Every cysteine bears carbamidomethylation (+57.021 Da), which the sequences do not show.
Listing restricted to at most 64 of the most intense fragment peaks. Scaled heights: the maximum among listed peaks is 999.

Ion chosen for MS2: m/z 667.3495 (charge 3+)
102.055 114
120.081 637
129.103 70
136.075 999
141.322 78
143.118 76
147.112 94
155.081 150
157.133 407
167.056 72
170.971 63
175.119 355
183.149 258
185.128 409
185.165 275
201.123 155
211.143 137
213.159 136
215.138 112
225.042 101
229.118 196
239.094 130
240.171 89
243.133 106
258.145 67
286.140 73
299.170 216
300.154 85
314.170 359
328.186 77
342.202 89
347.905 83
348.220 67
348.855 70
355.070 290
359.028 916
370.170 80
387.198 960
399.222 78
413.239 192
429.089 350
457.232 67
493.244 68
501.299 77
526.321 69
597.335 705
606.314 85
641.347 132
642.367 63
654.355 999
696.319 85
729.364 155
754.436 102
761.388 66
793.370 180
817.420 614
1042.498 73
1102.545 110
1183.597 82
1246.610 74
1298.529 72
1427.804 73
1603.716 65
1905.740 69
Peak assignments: {"175.119": "y1", "387.198": "y3", "597.335": "y5", "299.170": "y5^2", "654.355": "y6", "817.420": "y7", "1102.545": "y10", "1246.610": "y12", "185.128": "b2", "314.170": "b3", "413.239": "b4", "526.321": "b5", "641.347": "b6", "754.436": "b7", "370.170": "y3-NH3", "157.133": "a2", "155.081": "int(GP)", "183.149": "int(PI-CO)", "185.165": "int(VL-CO)", "201.123": "int(EV-CO)", "211.143": "int(PI)", "213.159": "int(VL)", "215.138": "int(LE-CO)", "229.118": "int(EV)", "243.133": "int(LE)", "258.145": "int(LGS)", "286.140": "int(DLG)", "328.186": "int(VLD)", "342.202": "int(LEV)", "399.222": "int(LDLG)", "102.055": "E immonium", "136.075": "Y immonium"}
Peptide call: ALEVLDLGSN[Deamidated]GLYGPIPDR (0.95)
Modified residues: deamidation on N10; Calculated mass: 1999.0262 Da; Matched intensity: 66%; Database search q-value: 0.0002; Protein match: Uncharacterized protein (AXG93_1774s1250, A0A176W3H7); Protein positions: 364-382

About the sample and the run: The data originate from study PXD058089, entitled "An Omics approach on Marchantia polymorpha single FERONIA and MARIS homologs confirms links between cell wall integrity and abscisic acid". The sample comes from Marchantia polymorpha. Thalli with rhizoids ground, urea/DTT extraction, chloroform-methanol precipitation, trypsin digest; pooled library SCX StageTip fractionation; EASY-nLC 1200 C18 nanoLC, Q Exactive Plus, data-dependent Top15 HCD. The sample: run type: fraction series; material: thallus with rhizoids; pooled conditions: Tak-1, Tak-2, Mpfer-1, Mpmri-1; extract: strong cation exchange fractionation; fraction: SCX fraction 5. The protease used was trypsin. The fragmentation method was HCD, and the measurements were made on Q Exactive Plus.